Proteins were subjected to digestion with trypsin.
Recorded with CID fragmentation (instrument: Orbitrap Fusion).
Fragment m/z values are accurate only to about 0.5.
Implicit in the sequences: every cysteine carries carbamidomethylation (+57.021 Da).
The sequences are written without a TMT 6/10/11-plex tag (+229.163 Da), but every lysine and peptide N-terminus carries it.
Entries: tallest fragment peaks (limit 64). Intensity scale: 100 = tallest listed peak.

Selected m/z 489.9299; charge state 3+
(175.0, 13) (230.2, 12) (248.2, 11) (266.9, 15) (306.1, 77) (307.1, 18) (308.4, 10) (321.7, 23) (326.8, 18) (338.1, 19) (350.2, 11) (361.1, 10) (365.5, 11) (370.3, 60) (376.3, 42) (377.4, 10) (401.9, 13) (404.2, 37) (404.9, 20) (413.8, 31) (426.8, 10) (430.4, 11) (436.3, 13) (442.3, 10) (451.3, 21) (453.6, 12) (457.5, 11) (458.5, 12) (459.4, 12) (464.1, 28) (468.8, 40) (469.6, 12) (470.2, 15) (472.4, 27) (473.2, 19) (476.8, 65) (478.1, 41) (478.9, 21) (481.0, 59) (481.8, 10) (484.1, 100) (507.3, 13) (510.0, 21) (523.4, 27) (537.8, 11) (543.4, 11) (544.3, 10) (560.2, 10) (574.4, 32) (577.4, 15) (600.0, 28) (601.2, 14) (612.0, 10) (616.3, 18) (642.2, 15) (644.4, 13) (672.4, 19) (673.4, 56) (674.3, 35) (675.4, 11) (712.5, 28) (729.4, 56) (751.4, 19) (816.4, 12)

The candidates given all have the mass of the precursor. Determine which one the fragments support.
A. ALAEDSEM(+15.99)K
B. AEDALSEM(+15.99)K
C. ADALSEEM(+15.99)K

B.

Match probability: 98%
Peak identities:
m/z 365.5: b5++
m/z 370.3: y4++
m/z 376.3: y1
m/z 377.4: y1 iso1
m/z 426.8: y5++
m/z 484.1: precursor-H2O+++
m/z 523.4: y2
m/z 616.3: b4
m/z 729.4: b5
m/z 816.4: b6